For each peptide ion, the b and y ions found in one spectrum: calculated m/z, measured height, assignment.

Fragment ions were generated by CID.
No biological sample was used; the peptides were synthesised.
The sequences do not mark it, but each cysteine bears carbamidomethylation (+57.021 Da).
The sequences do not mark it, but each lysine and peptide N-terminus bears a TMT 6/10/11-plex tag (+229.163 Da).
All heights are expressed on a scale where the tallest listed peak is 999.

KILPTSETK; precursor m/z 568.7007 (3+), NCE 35
294.218	200	b1++
350.760	519	b2++
376.276	120	y1
407.302	999	b3++
446.253	90	y6++
455.828	40	b4++
477.323	190	y2
502.795	40	y7++
506.352	180	b5++
549.868	70	b6++
559.337	90	y8++
587.428	50	b1
606.366	80	y3
614.389	160	b7++
664.913	40	b8++
693.398	180	y4
700.512	60	b2
794.446	80	y5
813.596	150	b3
891.498	619	y6
1004.583	50	y7
1117.667	10	y8

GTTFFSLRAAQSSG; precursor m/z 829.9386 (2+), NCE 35
287.192	43	b1
388.239	65	b2
489.287	87	b3
512.265	43	y10++
570.324	652	b8++
585.799	43	y11++
605.843	87	b9++
636.355	195	b4
641.361	999	b10++
676.337	130	y7
686.846	65	y13++
705.391	348	b11++
748.907	130	b12++
783.424	478	b5
789.421	109	y8
792.423	869	b13++
870.456	152	b6
876.453	174	y9
983.540	87	b7
1023.522	174	y10
1139.641	43	b8
1170.590	109	y11
1271.638	152	y12
1281.715	43	b10
1372.686	43	y13

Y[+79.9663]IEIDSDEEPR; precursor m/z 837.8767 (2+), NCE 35
272.172	300	y2
323.146	10	y5++
401.214	70	y3
473.200	180	b1
480.717	40	y8++
530.257	400	y4
586.284	90	b2
601.780	20	y10++
645.284	80	y5
715.327	260	b3
732.316	669	y6
828.411	999	b4
847.343	70	y7
943.438	779	b5
960.427	110	y8
1030.470	30	b6
1089.469	60	y9
1145.496	549	b7
1202.554	100	y10
1274.539	120	b8
1403.582	370	b9
1500.634	50	b10

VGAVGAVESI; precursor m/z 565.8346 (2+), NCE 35
219.134	324	y2
329.239	39	b1
348.177	246	y3
386.260	26	b2
447.245	221	y4
457.297	739	b3
518.282	26	y5
556.366	921	b4
575.304	65	y6
613.387	65	b5
674.372	91	y7
684.424	701	b6
745.409	39	y8
783.493	999	b7
802.430	39	y9
912.535	765	b8
999.567	65	b9

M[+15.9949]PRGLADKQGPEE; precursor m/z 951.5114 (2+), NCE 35
377.206	10	b1
630.359	20	b3
672.397	20	b8++
687.381	10	b4
714.886	10	y11++
736.426	80	b9++
763.412	130	y12++
764.937	100	b10++
800.465	20	b5
813.464	20	b11++
871.502	70	b6
877.985	290	b12++
916.494	999	y6
986.529	519	b7
1031.521	40	y7
1102.558	20	y8
1272.663	50	y10
1343.787	20	b8
1525.817	50	y12

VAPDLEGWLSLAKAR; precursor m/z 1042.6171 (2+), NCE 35
329.239	270	b1
400.276	430	b2
497.328	10	b3
587.369	10	y8++
603.414	70	y3
612.355	769	b4
615.880	100	y9++
674.451	120	y4
680.401	20	y10++
725.440	120	b5
736.943	470	y11++
787.535	70	y5
794.456	40	y12++
842.983	320	y13++
854.482	400	b6
874.567	260	y6
878.501	310	y14++
911.504	110	b7
920.043	100	b13++
955.561	160	b14++
987.651	180	y7
1097.583	110	b8
1173.731	100	y8
1210.667	120	b9
1230.752	669	y9
1297.699	70	b10
1359.795	190	y10
1410.783	50	b11
1472.879	999	y11
1481.820	60	b12
1587.906	60	y12
1684.958	979	y13
1755.995	470	y14
1839.078	40	b13
1910.115	60	b14

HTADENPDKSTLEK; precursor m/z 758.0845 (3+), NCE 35
367.229	80	b1
376.276	140	y1
403.745	999	y5++
468.277	40	b2
497.743	20	b7++
505.318	80	y2
539.314	40	b3
555.257	10	b8++
582.374	989	y6++
618.402	70	y3
639.887	20	y7++
654.341	460	b4
688.414	260	y8++
719.450	90	y4
733.886	130	b9++
745.435	190	y9++
777.402	50	b10++
783.383	100	b5
806.482	130	y5
809.956	649	y10++
827.925	60	b11++
867.470	80	y11++
884.468	60	b12++
897.426	120	b6
902.988	90	y12++
948.989	190	b13++
953.512	380	y13++
1109.506	400	b8
1163.740	40	y6
1375.820	20	y8

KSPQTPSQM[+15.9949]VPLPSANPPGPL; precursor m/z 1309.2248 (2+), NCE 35
383.229	30	y4
480.282	999	y5
587.428	130	b1
594.325	80	y6
665.362	10	y7
674.460	120	b2
771.513	10	b3
779.937	170	b10++
828.463	20	b11++
849.446	440	y9
885.005	280	b12++
899.571	130	b4
962.531	20	y10
977.048	90	b14++
1000.619	310	b5
1012.566	90	b15++
1059.583	370	y11
1069.588	799	b16++
1097.672	10	b6
1118.114	200	b17++
1158.652	60	y12
1166.640	40	b18++
1184.704	50	b7
1195.151	80	b19++
1243.677	60	b20++
1312.763	50	b8
1459.798	140	b9
1558.866	809	b10
1617.830	110	y16
1655.919	10	b11
1718.878	20	y17
1769.003	679	b12
1943.990	30	y19
1953.088	60	b14

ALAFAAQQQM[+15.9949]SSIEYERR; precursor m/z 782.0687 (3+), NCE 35
331.220	333	y2
632.397	666	b4
703.434	999	b5
902.530	333	b7
1022.499	333	y17++
1085.544	333	b17++

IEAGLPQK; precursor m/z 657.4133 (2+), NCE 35
343.254	160	b1
376.276	160	y1
472.297	260	b2
486.290	10	y7++
504.334	30	y2
543.334	160	b3
600.355	320	b4
601.387	999	y3
713.440	589	b5
714.471	240	y4
771.493	170	y5
810.492	10	b6
842.530	220	y6
938.551	60	b7
971.572	260	y7

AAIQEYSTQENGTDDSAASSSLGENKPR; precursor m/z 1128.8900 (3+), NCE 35
372.244	140	b2
436.761	10	y5++
465.272	50	y6++
485.328	140	b3
521.814	20	y7++
565.330	30	y8++
608.846	40	y9++
613.387	150	b4
629.430	30	y3
652.362	90	y10++
687.881	60	y11++
723.399	60	y12++
742.430	240	b5
743.473	240	y4
766.915	999	y13++
824.429	200	y14++
872.515	60	y5
881.942	70	y15++
905.493	260	b6
929.537	280	y6
932.466	40	y16++
960.977	130	y17++
992.525	120	b7
1017.998	130	y18++
1042.621	100	y7
1082.519	40	y19++
1093.573	160	b8
1146.549	20	y20++
1216.685	100	y9
1221.631	120	b9
1240.589	180	y22++
1303.717	160	y10
1322.120	260	y23++
1350.674	160	b10
1374.754	130	y11
1386.641	110	y24++
1445.791	60	y12
1450.671	110	y25++
1464.717	90	b11
1507.213	100	y26++
1521.738	30	b12
1532.823	90	y13
1542.731	160	y27++
1557.249	110	b26++
1605.776	60	b27++
1622.786	30	b13
1647.850	50	y14
1737.813	90	b14
1762.877	20	y15
1852.840	150	b15
1863.925	20	y16
1920.946	20	y17

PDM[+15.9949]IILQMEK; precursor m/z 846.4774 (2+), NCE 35
376.276	799	y1
442.250	999	b2
589.285	200	b3
636.359	400	y3
764.417	400	y4
877.501	400	y5
990.586	200	y6
1187.637	400	b8
1250.705	400	y8
1316.679	200	b9

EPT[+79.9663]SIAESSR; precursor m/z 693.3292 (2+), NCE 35
262.151	20	y2
331.677	150	y6++
349.183	240	y3
359.213	649	b1
375.193	20	y7++
456.266	30	b2
465.700	20	y8++
478.226	120	y4
514.226	80	y9++
549.263	310	y5
637.280	180	b3
662.347	739	y6
724.312	30	b4
749.379	999	y7
837.396	100	b5
908.433	100	b6
930.393	320	y8
1027.446	380	y9
1037.475	200	b7
1124.507	20	b8
1211.539	20	b9

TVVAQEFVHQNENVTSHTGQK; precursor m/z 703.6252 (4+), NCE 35
329.852	20	y7+++
331.218	110	b1
362.875	10	y8+++
376.276	280	y1
400.235	110	y5++
400.889	40	y9+++
430.286	150	b2
443.751	60	y6++
481.918	10	y11+++
494.275	100	y7++
504.334	180	y2
529.355	250	b3
543.809	50	y8++
561.356	999	y3
570.290	599	y13+++
600.392	250	b4
603.313	140	y14+++
620.848	519	b9++
652.336	240	y15+++
662.403	929	y4
665.352	250	y10++
684.877	809	b10++
695.350	579	y16+++
717.366	100	b17+++
722.373	230	y11++
728.450	220	b5
738.036	80	y17+++
741.899	220	b11++
751.048	799	b18+++
761.715	20	y18+++
770.055	280	b19+++
786.402	330	y12++
794.738	80	y19+++
799.462	170	y5
806.420	350	b12++
812.742	310	b20+++
827.761	80	y20+++
854.932	739	y13++
857.493	589	b6
863.442	340	b13++
886.494	330	y6
904.466	170	y14++
912.976	519	b14++
963.500	160	b15++
978.000	150	y15++
987.542	110	y7
1004.561	280	b7
1007.016	150	b16++
1042.522	40	y16++
1075.545	50	b17++
1086.610	20	y8
1103.630	410	b8
1106.551	20	y17++
1142.069	10	y18++
1200.653	10	y9
1240.689	50	b9